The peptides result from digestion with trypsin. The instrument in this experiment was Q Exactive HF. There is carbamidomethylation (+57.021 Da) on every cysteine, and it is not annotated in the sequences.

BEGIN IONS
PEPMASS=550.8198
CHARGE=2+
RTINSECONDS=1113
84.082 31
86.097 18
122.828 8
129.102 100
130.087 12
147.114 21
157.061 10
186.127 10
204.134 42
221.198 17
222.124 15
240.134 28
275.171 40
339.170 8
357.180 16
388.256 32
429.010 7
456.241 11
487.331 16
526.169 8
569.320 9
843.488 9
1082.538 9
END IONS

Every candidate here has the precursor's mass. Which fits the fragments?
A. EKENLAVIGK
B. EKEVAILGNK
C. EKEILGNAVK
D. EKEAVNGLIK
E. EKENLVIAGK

Answer: E, EKENLVIAGK. Count of matched b and y ions: 4 for A, 2 for B, 2 for C, 2 for D and 6 for E.

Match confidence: strong, 90%
Also possible: EKENVIIAGK - very weak, 10%
Labelled peaks (top candidate): y1 (147.114) | y2 (204.134) | y3 (275.171) | y4 (388.256) | y5 (487.331) | y8 (843.488) | y1-H2O (129.102) | y1-NH3 (130.087) | b2-H2O (240.134) | immonium K-NH3 (84.082) | immonium L/I (86.097)